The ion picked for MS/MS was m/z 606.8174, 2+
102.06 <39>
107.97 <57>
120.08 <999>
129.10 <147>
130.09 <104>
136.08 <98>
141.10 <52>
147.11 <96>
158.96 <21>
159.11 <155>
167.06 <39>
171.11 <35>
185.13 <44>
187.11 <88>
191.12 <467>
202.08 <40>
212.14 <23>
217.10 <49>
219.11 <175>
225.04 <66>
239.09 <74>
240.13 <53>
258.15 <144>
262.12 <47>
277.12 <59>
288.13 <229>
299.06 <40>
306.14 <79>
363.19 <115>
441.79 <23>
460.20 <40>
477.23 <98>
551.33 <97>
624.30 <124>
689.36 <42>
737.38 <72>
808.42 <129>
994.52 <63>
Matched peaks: y1 +K 147.11, y3 +SE 363.19, y4 +N 477.23, y5 +F 624.30, y6 +L 737.38, y7 +A 808.42, y9 +SV 994.52, b2 +AF 219.11, b3 +S 306.14, y1-H2O 129.10, y1-NH3 130.09, y2-H2O 258.15, y4-NH3 460.20, b3-H2O 288.13, a2 191.12, int. SV-CO 159.11, int. VA 171.11, int. AL 185.13, int. SV 187.11, int. NS 202.08, int. FN 262.12, immonium E 102.06, immonium F 120.08
Match: AFSVALFNSEK
How sure: near certain, 99%
Explained intensity: 82% | Bond coverage: 8 of 10 | Neutral mass: 1211.620 Da | Order taken from the database: A1-F2, S9-E10

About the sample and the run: The sample was obtained from Rattus norvegicus. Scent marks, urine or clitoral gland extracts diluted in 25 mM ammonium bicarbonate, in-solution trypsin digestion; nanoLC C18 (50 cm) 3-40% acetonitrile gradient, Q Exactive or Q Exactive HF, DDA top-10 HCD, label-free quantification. Experimental condition: method: nanoLC-MS/MS, data-dependent acquisition, label-free. For digestion, trypsin was used.